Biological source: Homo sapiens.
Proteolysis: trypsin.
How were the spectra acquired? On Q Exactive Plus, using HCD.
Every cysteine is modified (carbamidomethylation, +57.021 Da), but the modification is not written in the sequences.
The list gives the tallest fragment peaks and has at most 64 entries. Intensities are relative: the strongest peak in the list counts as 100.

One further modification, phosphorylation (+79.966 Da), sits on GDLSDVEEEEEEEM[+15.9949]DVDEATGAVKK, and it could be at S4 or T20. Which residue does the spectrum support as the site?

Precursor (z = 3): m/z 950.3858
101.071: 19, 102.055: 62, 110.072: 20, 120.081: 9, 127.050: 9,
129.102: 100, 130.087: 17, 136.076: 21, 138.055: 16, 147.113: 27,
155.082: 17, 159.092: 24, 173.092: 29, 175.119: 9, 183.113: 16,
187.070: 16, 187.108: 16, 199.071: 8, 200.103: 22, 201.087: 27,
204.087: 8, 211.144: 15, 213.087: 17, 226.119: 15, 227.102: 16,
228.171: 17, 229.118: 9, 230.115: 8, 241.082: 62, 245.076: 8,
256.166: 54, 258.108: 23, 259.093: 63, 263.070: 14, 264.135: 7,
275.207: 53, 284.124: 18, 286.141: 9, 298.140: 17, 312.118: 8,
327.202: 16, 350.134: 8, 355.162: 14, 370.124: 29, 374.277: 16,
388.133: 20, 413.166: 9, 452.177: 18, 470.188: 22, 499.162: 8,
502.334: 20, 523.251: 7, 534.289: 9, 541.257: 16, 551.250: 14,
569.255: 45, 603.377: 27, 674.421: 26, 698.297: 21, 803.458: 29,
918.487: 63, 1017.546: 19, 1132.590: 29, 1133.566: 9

The modification lies on S4, hence GDLS[+79.9663]DVEEEEEEEM[+15.9949]DVDEATGAVKK. Checked against y(8) at 803.458, y(9) at 918.487 and y(11) at 1132.590: S4 fits, no fit for T20.

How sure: 99%
Peak assignments: {"y(1)-H2O": 129.10, "y(9)": 918.49, "imm E": 102.06, "y(2)": 275.21, "b(6)-H3PO4": 569.26, "y(11)": 1132.59, "int EEE-H2O": 370.12, "y(8)": 803.46, "y(1)": 147.11, "y(6)": 603.38, "y(7)": 674.42, "b(5)-H3PO4": 470.19, "b(7)-H3PO4": 698.30, "int EEE": 388.13, "y(5)": 502.33, "y(10)": 1017.55, "y(1)-NH3": 130.09, "y(3)": 374.28, "b(4)-H3PO4": 355.16, "b(3)": 286.14, "int ATG": 230.12}